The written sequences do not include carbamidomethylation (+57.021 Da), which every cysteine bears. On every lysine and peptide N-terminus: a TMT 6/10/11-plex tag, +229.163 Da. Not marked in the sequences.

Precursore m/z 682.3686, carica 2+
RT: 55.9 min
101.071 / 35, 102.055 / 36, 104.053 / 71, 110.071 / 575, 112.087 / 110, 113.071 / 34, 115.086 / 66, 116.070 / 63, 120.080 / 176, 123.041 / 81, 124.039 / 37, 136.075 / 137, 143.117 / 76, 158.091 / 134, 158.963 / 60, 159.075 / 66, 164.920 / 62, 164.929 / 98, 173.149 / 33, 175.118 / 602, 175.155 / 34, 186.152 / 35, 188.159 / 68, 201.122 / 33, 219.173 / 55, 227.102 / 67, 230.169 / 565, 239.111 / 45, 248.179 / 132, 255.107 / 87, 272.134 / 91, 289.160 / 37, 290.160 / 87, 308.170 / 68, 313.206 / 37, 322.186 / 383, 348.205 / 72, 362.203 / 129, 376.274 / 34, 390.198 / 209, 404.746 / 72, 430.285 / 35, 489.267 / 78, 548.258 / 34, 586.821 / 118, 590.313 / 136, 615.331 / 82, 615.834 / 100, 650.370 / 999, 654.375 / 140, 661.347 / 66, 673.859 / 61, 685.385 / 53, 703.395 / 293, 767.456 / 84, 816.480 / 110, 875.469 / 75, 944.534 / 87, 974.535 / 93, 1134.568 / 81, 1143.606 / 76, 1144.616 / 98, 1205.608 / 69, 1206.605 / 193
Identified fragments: 175.118 y1, 289.160 y2, 548.258 y4, 661.347 y5, 875.469 y7, 974.535 y8, 390.198 b1, 489.267 b2, 590.313 b3, 703.395 b4, 816.480 b5, 944.534 b6, 158.091 y1-NH3, 272.134 y2-NH3, 685.385 b4-H2O, 362.203 a1, 673.859 precursor-NH3++, 101.071 imm. Q, 104.053 imm. M, 112.087 imm. R-NH3, 230.169 whole tag
Leading candidate: CVTLIQMNR
ID confidence: 99%
Formula: C54[13C]4H103N16[15N]O16S2 | Theoretical neutral mass: 1362.7315 Da | Precursor error: -6.5 ppm | Cleavages seen: 8 of 8 | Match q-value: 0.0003 | Taxon: Mus musculus | Neutral mass: 1362.723 Da | Stretches of unproven order: none

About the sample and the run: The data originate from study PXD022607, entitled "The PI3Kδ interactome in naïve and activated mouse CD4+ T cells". Organism: Mus musculus. The digestion used trypsin. MS/MS on Q Exactive Plus, fragmentation by HCD.